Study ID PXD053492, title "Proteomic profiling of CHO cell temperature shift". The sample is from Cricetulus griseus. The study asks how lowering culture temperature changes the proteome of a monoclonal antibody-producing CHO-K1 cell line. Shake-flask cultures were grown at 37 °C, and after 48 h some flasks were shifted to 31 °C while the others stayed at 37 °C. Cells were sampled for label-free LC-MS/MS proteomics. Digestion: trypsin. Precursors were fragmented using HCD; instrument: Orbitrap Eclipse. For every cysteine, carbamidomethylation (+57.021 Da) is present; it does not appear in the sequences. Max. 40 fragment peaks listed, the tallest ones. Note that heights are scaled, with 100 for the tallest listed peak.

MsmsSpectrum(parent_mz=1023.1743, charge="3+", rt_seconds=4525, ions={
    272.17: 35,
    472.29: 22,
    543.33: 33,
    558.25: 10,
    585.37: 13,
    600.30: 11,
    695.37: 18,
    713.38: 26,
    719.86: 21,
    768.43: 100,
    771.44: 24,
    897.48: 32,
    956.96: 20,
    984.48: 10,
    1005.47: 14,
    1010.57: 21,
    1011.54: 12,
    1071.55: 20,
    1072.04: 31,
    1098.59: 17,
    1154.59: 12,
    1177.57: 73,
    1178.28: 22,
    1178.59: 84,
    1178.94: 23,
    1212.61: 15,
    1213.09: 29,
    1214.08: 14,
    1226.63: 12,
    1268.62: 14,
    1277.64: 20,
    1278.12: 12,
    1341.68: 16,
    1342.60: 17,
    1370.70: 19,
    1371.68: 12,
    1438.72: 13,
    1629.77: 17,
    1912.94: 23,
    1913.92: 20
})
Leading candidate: STAATDVNGLKPSGSENPENGGNVADLPLSR (confidence 0.90)
Mods: none
Formula: C126H207N39O50
Bond coverage: 10 of 30
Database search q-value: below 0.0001
Peak identities:
ion	m/z
y4	472.29
y5	585.37
y7	771.44
y11	1098.59
y12	1212.61
y13	1341.68
y14	1438.72
y14^2+	719.86
y19^2+	956.96
y20^2+	1005.47
y23^2+	1154.59
b17	1629.77
Likely interfering peptide: LGLTEQAPDTKPGASTEGSSELEPQPLTGR [z=3] - y5 543.33, b7 713.38, y7 768.43, y8 897.48, y11 1226.63